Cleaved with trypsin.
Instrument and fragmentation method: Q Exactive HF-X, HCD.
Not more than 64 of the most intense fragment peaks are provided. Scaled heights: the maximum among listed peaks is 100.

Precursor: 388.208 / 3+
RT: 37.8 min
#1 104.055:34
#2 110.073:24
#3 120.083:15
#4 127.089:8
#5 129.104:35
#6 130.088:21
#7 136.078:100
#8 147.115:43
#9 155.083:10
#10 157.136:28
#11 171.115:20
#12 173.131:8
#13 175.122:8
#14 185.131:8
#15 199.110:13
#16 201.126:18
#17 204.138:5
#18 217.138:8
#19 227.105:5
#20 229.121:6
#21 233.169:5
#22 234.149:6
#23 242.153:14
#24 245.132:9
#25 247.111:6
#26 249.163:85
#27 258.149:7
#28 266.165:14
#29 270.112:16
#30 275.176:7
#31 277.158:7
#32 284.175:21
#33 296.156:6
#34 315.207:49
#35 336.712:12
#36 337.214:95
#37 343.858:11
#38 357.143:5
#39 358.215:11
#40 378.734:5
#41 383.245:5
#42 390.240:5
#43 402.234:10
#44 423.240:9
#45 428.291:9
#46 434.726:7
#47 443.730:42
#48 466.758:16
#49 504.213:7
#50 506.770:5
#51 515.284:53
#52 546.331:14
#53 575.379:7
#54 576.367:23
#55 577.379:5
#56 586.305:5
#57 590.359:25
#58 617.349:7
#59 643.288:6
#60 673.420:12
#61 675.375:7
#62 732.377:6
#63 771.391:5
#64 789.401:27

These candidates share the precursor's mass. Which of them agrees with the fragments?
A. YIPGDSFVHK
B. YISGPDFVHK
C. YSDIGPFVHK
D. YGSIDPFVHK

Option: A; peptide: YIPGDSFVHK. b and y ions matched in the spectrum: 8 for A, 5 for B, 3 for C and 3 for D.

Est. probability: 0.99
Fragment matches: y1 147.115; y2 284.175; y3 383.245; y5 617.349; y6 732.377; y7 789.401; y8^2 443.730; y8^3 296.156; b2 277.158; y1-H2O 129.104; y1-NH3 130.088; y2-H2O 266.165; y7-H2O 771.391; y8-H2O^2 434.726; a2 249.163; int(PGD) 270.112; int(PGDS) 357.143; int(PGDSF) 504.213; Imm-H 110.073; Imm-F 120.083; Imm-Y 136.078